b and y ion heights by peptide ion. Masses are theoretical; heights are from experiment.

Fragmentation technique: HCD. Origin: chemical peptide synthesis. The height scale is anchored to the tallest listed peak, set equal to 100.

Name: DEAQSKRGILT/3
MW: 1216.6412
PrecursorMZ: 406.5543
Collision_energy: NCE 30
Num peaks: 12
120.066 100 y1
233.150 14 y2
245.077 39 b2
387.745 6 y7++
451.775 12 y8++
487.293 79 y9++
493.257 6 b9++
551.814 57 y10++
559.356 6 y5
687.451 8 y6
774.483 33 y7
902.542 3 y8

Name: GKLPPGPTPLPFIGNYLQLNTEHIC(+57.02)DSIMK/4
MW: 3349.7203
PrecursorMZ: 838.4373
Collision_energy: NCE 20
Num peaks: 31
147.113 4 y1
186.124 14 b2
299.208 10 b3
423.248 4 b9++
479.790 19 b10++
528.316 7 b11++
601.850 22 b12++
622.303 4 y15+++
658.392 40 b13++
674.305 9 y11++
686.903 13 b14++
717.019 9 y18+++
730.847 12 y12++
743.924 8 b15++
748.435 9 b8
794.877 25 y13++
798.392 81 y20+++
825.456 26 b16++
845.488 6 b9
851.419 57 y14++
868.438 6 y22+++
881.998 6 b17++
932.950 19 y15++
958.572 43 b10
989.972 18 y16++
1018.181 7 y27+++
1018.482 100 y17++
1075.024 18 y18++
1148.559 10 y19++
1197.085 41 y20++
1202.693 10 b12

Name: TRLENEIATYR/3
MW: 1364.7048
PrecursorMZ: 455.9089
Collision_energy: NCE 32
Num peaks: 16
175.119 14 y1
255.637 1 y4++
258.156 4 b2
307.666 1 b5++
338.182 7 y2
371.240 4 b3
372.188 4 b6++
439.230 23 y3
500.283 12 b4
510.267 100 y4
596.304 1 b10++
614.326 24 b5
623.351 17 y5
743.368 70 b6
752.394 2 y6
856.452 3 b7

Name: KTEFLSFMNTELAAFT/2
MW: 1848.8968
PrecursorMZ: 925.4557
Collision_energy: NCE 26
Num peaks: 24
120.066 5 y1
267.134 100 y2
338.171 9 y3
359.193 6 b3
409.208 9 y4
506.261 19 b4
522.292 7 y5
600.292 22 b10++
619.345 41 b5
664.813 65 b11++
706.377 19 b6
721.355 60 b12++
756.874 69 b13++
792.392 41 b14++
853.445 22 b7
865.927 11 b15++
866.425 7 y8
984.486 16 b8
1098.529 13 b9
1199.577 6 b10
1328.619 31 b11
1441.703 12 b12
1512.740 12 b13
1583.777 11 b14

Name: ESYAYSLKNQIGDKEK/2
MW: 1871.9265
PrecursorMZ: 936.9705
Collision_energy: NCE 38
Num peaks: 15
147.113 42 y1
217.082 79 b2
276.155 38 y2
380.145 100 b3
404.250 57 y3
451.182 41 b4
519.277 20 y4
576.299 97 y5
689.383 56 y6
931.484 80 y8
1059.579 59 y9
1172.663 26 y10
1259.695 62 y11
1422.759 16 y12
1493.796 14 y13

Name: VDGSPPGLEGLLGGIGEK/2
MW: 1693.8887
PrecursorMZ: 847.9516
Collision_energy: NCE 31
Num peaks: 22
147.113 12 y1
215.103 2 b2
272.124 3 b3
276.155 2 y2
333.177 17 y3
359.156 2 b4
446.261 6 y4
456.209 36 b5
503.282 9 y5
560.304 30 y6
620.351 32 y13++
673.388 15 y7
723.367 4 b8
798.417 16 y17++
843.493 22 y9
852.410 6 b9
972.536 19 y10
1022.515 5 b11
1135.599 4 b12
1142.642 11 y12
1239.694 100 y13
1249.642 3 b14

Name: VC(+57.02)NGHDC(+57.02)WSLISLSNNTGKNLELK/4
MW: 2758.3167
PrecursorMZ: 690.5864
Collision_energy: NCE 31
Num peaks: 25
147.113 48 y1
260.106 13 b2
260.197 42 y2
342.132 5 b6++
389.239 9 y3
515.187 9 b8++
558.703 11 b9++
565.812 6 y10++
609.328 39 y11++
616.366 16 y5
665.870 33 y12++
683.257 6 b6
709.386 100 y13++
765.928 47 y14++
801.483 18 y7
822.470 15 y15++
843.287 8 b7
865.986 9 y16++
902.531 12 y8
1016.573 11 y9
1096.554 7 y19++
1116.399 6 b9
1130.616 12 y10
1217.648 22 y11
1417.765 7 y13

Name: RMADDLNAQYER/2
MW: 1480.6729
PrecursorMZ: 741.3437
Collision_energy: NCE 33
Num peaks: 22
175.119 82 y1
288.149 4 b2
304.162 8 y2
359.186 9 b3
408.687 11 b7++
444.206 11 b8++
474.213 90 b4
589.240 94 b5
595.283 7 y4
666.321 11 y5
702.324 16 b6
780.363 8 y6
816.367 20 b7
887.404 22 b8
893.448 100 y7
1008.474 83 y8
1015.463 37 b9
1123.501 12 y9
1178.526 10 b10
1194.539 25 y10
1307.568 33 b11
1325.579 33 y11

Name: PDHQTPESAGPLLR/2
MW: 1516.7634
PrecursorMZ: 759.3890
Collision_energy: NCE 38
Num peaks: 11
175.119 49 y1
213.087 20 b2
288.203 9 y2
350.146 28 b3
478.204 16 b4
555.361 7 y5
579.252 10 b5
713.430 19 y7
939.526 100 y9
1040.573 44 y10
1168.632 21 y11

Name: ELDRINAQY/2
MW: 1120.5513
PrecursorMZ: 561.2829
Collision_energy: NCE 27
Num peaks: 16
182.081 83 y1
243.134 7 b2
310.140 17 y2
371.198 6 b6++
381.177 3 y3
406.717 10 b7++
470.746 5 b8++
495.220 2 y4
514.262 14 b4
627.346 13 b5
741.389 45 b6
764.405 4 y6
812.426 89 b7
879.432 27 y7
940.485 100 b8
992.516 2 y8